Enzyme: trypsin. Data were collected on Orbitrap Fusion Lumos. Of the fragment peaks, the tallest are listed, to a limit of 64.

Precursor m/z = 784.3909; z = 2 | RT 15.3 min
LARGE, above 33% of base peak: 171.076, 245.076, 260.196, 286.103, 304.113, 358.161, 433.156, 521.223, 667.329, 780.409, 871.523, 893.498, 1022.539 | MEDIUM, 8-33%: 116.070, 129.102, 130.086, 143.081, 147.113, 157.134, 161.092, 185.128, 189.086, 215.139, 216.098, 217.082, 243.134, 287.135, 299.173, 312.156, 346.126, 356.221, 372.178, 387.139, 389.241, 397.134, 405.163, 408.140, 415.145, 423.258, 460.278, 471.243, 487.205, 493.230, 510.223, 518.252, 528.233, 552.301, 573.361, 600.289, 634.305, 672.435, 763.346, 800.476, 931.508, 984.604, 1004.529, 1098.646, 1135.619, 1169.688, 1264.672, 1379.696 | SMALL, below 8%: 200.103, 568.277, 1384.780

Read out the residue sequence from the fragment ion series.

The precursor sits at m/z 784.3909 with charge 2+, so the neutral mass is 1566.767 Da.

Reading from the C-terminal end, the y series starts at water plus a proton (19.018):
y1 147.113: +128.095 = K
y2 260.196: +113.083 = L/I
y3 423.258: +163.062 = Y
y4 552.301: +129.043 = E
y5 667.329: +115.028 = D
y6 780.409: +113.080 = L/I
y7 893.498: +113.089 = L/I
y8 1022.539: +129.041 = E
y9 1135.619: +113.080 = L/I
y10 1264.672: +129.053 = E
y11 1379.696: +115.024 = D
MH+ - last y ion: 188.08 = a gap consistent with G + M, or S + T

Reading the b ions from the N-terminus, with a proton (1.007) as the start:
b2 189.086: +188.079 = a gap consistent with G + M, or S + T
b3 304.113: +115.027 = D
b4 433.156: +129.043 = E

What the steps support is (188.079 Da)DELELLDEYLK; they leave the rest open. L stands for leucine or isoleucine, which have the same mass.

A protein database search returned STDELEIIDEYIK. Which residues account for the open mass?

ST weighs 188.080, for the gap of 188.079.
Total: 1566.766 Da calculated, 1566.767 Da from the precursor.

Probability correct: 0.99
Marked peaks: y1-H2O+ 129.102, y1-NH3+ 130.086, y1+ 147.113, a2+ 161.092, b2-H2O+ 171.076, b2+ 189.086, internal EL-CO 215.139, internal TD 217.082, internal EL 243.134, internal DE 245.076, y2+ 260.196, b3-H2O+ 286.103, b3+ 304.113, internal TDE 346.126, internal DEL 358.161, internal ELE 372.178, a4+ 405.163, internal DEY 408.140, b4-H2O+ 415.145, y3+ 423.258, b4+ 433.156, internal EIID 471.243, internal DELE 487.205, internal IDEY 521.223, b5-H2O+ 528.233, y4+ 552.301, y5+ 667.329, y6+ 780.409, y7+ 893.498, y8-H2O+ 1004.529, y8+ 1022.539, y9+ 1135.619, y10+ 1264.672, y11+ 1379.696